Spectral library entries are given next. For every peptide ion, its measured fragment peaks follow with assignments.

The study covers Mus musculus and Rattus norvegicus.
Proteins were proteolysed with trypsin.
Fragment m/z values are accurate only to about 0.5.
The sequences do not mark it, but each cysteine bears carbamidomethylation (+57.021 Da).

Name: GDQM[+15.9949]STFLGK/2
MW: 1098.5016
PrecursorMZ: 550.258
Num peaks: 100
204.05 40 y2
216.97 17
294.02 9
317.17 28 y3
369.16 17
370.14 13
393.06 11
403.18 10
406.67 8
426.22 45
427.25 31
428.23 10
430.21 13
433.03 8
437.36 12
441.44 45
442.26 14
444.32 13
446.37 11
448.14 31 b4
450.36 11
455.30 54
464.21 90 y4
478.31 15
479.42 10
484.02 12
486.09 13
489.58 9
491.27 13
492.58 11
493.41 11
495.90 13
498.05 11
499.24 19
500.20 9
500.88 8
501.92 16
504.38 18
505.26 13
506.29 10
507.51 13
508.42 9
509.37 26
510.39 18
513.40 9
514.19 13
515.16 21
516.61 24
517.34 25
518.31 37
519.24 11
520.12 13
521.47 18
522.43 16
523.41 68
524.20 13
525.28 13
526.31 8
555.25 31
556.28 40
557.28 12
565.15 24
601.10 8
616.28 9
626.03 9
644.57 10
652.37 73 y6
654.36 16
655.33 19
656.27 9
658.32 9
660.40 9
661.34 14
662.34 11
670.48 8
671.36 8
672.31 12
673.41 15
674.59 9
703.14 11
710.07 10
711.21 9
717.02 100
725.50 11
730.29 12
745.60 10
753.50 11
755.17 10
759.24 12
765.30 11
766.21 9
768.48 10
769.43 38
774.62 8
799.43 44 y7
860.28 13
878.41 26
882.53 16
896.29 31 b8
910.52 11
ID confidence: 0.99